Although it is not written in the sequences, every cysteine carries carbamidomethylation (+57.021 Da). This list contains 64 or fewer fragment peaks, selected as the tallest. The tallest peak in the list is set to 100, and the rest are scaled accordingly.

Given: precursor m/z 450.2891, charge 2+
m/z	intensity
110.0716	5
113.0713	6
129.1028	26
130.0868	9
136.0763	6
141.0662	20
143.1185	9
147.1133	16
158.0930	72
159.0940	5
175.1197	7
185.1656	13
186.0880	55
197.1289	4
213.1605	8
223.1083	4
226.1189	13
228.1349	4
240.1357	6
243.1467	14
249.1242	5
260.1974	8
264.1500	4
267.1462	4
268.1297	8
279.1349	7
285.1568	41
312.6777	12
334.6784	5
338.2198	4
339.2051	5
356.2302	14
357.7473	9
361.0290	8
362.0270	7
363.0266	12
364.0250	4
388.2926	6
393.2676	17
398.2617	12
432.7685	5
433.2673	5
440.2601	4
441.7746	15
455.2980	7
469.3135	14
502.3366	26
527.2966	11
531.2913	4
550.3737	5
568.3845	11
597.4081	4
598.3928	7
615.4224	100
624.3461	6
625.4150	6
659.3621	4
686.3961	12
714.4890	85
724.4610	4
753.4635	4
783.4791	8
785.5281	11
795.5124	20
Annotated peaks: {"147.1133": "y1 +K", "260.1974": "y2 +L", "388.2926": "y3 +K", "502.3366": "y4 +N", "615.4224": "y5 +L", "714.4890": "y6 +V", "357.7473": "y6++", "785.5281": "y7 +A", "393.2676": "y7++", "186.0880": "b2 +NA", "285.1568": "b3 +V", "753.4635": "b7", "129.1028": "y1-H2O", "130.0868": "y1-NH3", "598.3928": "y5-NH3", "267.1462": "b3-H2O", "268.1297": "b3-NH3", "158.0930": "a2", "441.7746": "parent-NH3++", "185.1656": "int. VL-CO", "213.1605": "int. VL", "228.1349": "int. LN", "243.1467": "int. NK", "356.2302": "int. LNK", "455.2980": "int. VLNK", "469.3135": "int. LNKL", "159.0940": "a2 iso1"}
Best hit: NAVLNKLK (very high, 99%)
Mods: none
Formula: C40H74N12O11
Monoisotopic mass: 898.5600 Da
Mass error: +4.0 ppm
Intensity explained: 69%
Bond coverage: 7 of 7
Source protein: Transmembrane and coiled-coil domain-containing protein 3 (TMCO3, Q6UWJ1)

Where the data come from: The sample under study is from Homo sapiens. Peptides were produced with trypsin as the protease. The experiment used HCD for fragmentation.